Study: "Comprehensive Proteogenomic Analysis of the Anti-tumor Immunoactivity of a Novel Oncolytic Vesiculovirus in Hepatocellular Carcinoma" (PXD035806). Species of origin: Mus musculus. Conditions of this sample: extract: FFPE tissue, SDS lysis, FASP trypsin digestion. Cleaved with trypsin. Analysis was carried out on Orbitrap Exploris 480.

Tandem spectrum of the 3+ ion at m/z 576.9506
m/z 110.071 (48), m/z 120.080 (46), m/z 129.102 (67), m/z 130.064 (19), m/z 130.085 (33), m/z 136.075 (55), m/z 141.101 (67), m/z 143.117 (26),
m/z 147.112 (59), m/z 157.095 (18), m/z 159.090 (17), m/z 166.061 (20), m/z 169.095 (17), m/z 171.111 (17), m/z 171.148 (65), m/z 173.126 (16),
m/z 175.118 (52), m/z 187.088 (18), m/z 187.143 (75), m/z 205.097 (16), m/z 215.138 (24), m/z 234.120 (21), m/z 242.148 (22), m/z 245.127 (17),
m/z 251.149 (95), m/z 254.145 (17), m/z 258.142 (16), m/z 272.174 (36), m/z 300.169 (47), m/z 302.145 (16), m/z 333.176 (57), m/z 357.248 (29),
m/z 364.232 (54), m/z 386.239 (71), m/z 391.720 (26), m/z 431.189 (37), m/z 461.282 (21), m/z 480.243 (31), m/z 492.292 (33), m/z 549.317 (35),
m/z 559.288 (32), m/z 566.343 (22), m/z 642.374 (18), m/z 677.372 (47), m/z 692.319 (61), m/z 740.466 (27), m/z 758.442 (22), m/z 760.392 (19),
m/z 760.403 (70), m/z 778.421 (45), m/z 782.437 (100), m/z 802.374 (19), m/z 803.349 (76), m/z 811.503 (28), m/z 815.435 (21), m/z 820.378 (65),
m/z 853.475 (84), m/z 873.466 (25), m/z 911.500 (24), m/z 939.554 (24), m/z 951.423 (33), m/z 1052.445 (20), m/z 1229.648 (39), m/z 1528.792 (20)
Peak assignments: y1 +K at 147.112, y3 +GE at 333.176, y4 +F at 480.243, y6 +DP at 692.319, y7 +Q at 820.378, y8 +M at 951.423, b2 +LH at 251.149, b3 +L at 364.232, b4 +Q at 492.292, b5 +G at 549.317, b6 +Q at 677.372, b7 +T at 778.421, y1-H2O at 129.102, y1-NH3 at 130.085, y2-H2O at 258.142, y5-H2O at 559.288, y7-H2O at 802.374, y7-NH3 at 803.349, b7-H2O at 760.403, internal PFGE at 431.189, H immonium at 110.071, F immonium at 120.080
Proposed sequence: LHLQGQTMQDPFGEK
Probability: 99%
Runners-up: none close
Modified residues: none
Error: -0.1 ppm
Backbone bonds with an ion: 11 of 14
Protein: Ubiquitin-conjugating enzyme E2 Z (Ube2z, Q3UE37)
Residues: 292-306
Protein's organism: Mus musculus
Neutral mass: 1727.830 Da